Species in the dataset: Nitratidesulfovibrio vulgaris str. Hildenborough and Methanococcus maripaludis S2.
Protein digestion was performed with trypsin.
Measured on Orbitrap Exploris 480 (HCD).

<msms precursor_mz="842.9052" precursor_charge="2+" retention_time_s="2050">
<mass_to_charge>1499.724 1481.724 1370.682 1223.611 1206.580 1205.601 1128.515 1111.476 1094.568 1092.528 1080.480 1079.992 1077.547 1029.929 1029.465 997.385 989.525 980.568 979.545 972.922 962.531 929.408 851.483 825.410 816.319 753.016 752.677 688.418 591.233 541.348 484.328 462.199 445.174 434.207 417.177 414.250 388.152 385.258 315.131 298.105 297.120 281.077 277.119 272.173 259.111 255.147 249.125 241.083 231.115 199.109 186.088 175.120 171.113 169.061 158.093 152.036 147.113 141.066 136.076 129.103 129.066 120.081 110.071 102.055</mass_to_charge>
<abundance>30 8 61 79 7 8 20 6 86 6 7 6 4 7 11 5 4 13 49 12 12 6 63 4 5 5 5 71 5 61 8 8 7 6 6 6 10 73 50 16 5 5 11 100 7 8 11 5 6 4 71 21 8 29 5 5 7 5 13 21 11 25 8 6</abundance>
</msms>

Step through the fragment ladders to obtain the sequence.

Since the precursor at m/z 842.9052 has charge 2+, its neutral mass is 1683.796 Da.

The y series is read from the C-terminus and starts from water plus a proton (19.018):
y1 175.120: +156.102 = R
y2 272.173: +97.053 = P
y3 385.258: +113.085 = L/I
y4 484.328: +99.070 = V
y5 541.348: +57.020 = G
y6 688.418: +147.070 = F
y7 851.483: +163.065 = Y
y8 979.545: +128.062 = Q
y9 1094.568: +115.023 = D
y10 1223.611: +129.043 = E
y11 1370.682: +147.071 = F
y12 1499.724: +129.042 = E
Step from the final y ion to the whole peptide (MH+): 185.08 = a gap consistent with A + N, or G + Q

The b series goes from the N-terminus, and its starting value is a proton (1.007):
b2 186.088: +185.081 = a gap consistent with A + N, or G + Q
b3 315.131: +129.043 = E
b4 462.199: +147.068 = F
b 997.385: +535.186 = an unassigned stretch

What the steps support is <gap 185.081>EFEDQYFGVLPR; they leave the rest open. L = Leu or Ile.

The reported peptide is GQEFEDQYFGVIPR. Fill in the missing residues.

The gap of 185.081 is GQ, calculated 185.080.
Total: 1683.789 Da calculated, 1683.796 Da from the precursor.

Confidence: 0.99
Matched peaks:
  272.173 y2
  1094.568 y9
  1223.611 y10
  385.258 y3
  186.088 b2
  688.418 y6
  851.483 y7
  541.348 y5
  1370.682 y11
  315.131 b3
  979.545 y8
  1499.724 y12
  169.061 b2-NH3
  120.081 immonium F
  175.120 y1
  298.105 b3-NH3
  136.076 immonium Y
  277.119 internal EF
  249.125 internal EF-CO
  255.147 y2-NH3
  1481.724 y12-H2O
  1205.601 y10-H2O
  462.199 b4
  484.328 y4
  445.174 b4-NH3
  1206.580 y10-NH3
  259.111 internal EF-H2O
  102.055 immonium E
  434.207 a4
  297.120 b3-H2O
  816.319 b7-H2O
  997.385 b8
  158.093 a2
  1077.547 y9-NH3